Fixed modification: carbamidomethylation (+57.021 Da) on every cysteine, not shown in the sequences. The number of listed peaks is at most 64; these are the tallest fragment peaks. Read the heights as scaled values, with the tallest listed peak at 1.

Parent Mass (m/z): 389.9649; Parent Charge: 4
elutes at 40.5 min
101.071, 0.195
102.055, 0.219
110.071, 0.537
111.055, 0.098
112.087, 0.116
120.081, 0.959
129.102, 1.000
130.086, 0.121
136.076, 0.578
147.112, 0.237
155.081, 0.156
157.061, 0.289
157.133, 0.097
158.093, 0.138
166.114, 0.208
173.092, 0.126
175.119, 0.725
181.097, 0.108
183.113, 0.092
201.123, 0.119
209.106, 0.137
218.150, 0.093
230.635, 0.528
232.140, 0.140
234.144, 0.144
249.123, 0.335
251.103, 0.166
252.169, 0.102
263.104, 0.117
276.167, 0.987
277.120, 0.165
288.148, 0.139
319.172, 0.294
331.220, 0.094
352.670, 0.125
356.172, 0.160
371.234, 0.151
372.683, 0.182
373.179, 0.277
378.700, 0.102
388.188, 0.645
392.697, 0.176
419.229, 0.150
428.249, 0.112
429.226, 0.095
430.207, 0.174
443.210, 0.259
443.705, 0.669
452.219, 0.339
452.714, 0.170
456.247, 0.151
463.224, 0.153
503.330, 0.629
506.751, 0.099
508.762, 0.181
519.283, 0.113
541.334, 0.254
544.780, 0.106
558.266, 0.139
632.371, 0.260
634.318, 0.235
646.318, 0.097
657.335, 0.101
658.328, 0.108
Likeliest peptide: LKEVALQAEDERR
P(correct): 0.99
Modifications: none; Chemical formula: C65H113N21O23; Calculated mass: 1555.8318 Da; Mass error: -0.8 ppm; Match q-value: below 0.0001
Annotated peaks:
imm(Q) 101.071
imm(E) 102.055
imm(R-NH3) 112.087
y1-NH3 158.093
y2++ 166.114
y1 175.119
y3++ 230.635
y4++ 288.148
y2 331.220
y5++ 352.670
y6++ 388.188
internal KEVA 428.249
y7-H2O++ 443.210
y7-NH3++ 443.705
y7++ 452.219
y8++ 508.762
b5 541.334
y4-NH3 558.266
y11++ 658.328

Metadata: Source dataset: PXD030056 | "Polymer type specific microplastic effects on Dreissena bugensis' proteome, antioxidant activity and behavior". Species: Dreissena rostriformis bugensis. The sample: material: digestive gland. The proteins had been digested by trypsin. Recorded on Q Exactive HF-X.